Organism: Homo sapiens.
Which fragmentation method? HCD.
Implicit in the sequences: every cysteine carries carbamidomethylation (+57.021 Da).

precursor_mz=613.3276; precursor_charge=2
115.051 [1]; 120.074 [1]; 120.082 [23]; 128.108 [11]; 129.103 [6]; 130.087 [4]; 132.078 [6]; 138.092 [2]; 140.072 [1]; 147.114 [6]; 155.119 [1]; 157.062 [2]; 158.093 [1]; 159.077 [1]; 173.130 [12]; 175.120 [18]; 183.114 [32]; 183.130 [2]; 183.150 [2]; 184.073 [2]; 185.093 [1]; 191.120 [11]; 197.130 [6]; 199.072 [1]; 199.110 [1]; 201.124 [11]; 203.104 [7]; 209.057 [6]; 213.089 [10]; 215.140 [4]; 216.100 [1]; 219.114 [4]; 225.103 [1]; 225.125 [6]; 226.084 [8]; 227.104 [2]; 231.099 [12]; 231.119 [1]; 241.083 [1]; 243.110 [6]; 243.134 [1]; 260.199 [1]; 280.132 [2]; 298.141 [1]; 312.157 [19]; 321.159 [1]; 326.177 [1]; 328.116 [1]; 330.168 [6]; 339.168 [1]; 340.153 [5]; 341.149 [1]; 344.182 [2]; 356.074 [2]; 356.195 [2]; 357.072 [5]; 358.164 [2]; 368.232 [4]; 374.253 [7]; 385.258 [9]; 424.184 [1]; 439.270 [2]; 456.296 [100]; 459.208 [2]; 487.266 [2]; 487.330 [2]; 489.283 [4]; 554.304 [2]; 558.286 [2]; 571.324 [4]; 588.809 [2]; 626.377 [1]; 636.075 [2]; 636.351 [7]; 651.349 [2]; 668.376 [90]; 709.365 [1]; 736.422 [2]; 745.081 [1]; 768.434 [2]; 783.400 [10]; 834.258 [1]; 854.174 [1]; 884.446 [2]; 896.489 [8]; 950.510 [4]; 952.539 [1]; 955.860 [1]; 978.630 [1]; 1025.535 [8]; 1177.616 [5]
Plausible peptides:
1) VTELDPDAPIR, probability 99%
Precursor error: +4.6 ppm
Bond coverage: 8 of 10
From protein: Nuclear pore complex protein Nup107 (NUP107, P57740)
Position in protein: 320-330
Residues whose order the peaks leave open: V1-T2, P9-I10
Assignments:
* 158.09 = y(1)-NH3
* 173.13 = a(2)
* 175.12 = y(1)
* 183.11 = b(2)-H2O
* 185.09 = internal DP-CO
* 201.12 = b(2)
* 203.10 = internal TE-CO
* 213.09 = internal DP
* 215.14 = internal EL-CO
* 225.13 = internal EL-H2O
* 231.10 = internal TE
* 243.13 = internal EL
* 312.16 = b(3)-H2O
* 326.18 = y(6)-NH3(2+)
* 328.12 = internal DPD
* 330.17 = b(3)
* 340.15 = internal ELD-H2O
* 344.18 = internal TEL
* 358.16 = internal ELD
* 368.23 = y(3)-NH3
* 385.26 = y(3)
* 439.27 = y(4)-NH3
* 456.30 = y(4)
* 459.21 = internal TELD
* 558.29 = b(5)
* 571.32 = y(5)
* 651.35 = y(6)-NH3
* 668.38 = y(6)
* 783.40 = y(7)
* 896.49 = y(8)
* 1025.54 = y(9)